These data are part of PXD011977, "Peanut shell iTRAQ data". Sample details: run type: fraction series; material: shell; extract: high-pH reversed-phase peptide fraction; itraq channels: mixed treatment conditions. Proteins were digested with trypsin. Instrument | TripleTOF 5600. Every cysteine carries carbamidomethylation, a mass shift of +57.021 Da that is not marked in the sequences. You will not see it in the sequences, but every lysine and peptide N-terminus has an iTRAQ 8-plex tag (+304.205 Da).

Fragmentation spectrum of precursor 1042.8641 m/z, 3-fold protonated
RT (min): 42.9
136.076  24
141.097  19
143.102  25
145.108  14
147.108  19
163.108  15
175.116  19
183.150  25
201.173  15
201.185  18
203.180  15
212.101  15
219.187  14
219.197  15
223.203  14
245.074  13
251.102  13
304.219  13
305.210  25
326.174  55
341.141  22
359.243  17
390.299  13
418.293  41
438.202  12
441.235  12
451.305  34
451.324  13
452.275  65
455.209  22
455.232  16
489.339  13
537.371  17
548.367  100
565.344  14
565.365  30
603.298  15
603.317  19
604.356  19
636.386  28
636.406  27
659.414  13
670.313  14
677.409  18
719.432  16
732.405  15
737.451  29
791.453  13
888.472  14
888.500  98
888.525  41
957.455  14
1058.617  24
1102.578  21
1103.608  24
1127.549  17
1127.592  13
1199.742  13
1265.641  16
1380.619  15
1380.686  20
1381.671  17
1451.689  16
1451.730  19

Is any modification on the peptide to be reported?
Nope.

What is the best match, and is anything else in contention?
FIATSYDYDAPLDEYGLPNEPK
Est. probability: 99%
Other candidates: nothing close

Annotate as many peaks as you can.
548.367,y(2)
888.500,y(5)
452.275,b(1)
565.365,b(2)
737.451,b(4)
636.406,b(3)
305.210,intact tag
136.076,immonium Y
1058.617,y(7)
1102.578,b(7)
1380.686,b(9)
677.409,y(3)
537.371,a(2)
719.432,b(4)-H2O
1451.689,b(10)
1265.641,b(8)
791.453,y(4)
659.414,y(3)-H2O
451.324,y(1)
438.202,internal PNEP

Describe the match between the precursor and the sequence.
The expected m/z is 1042.8638, making the error +0.3 ppm.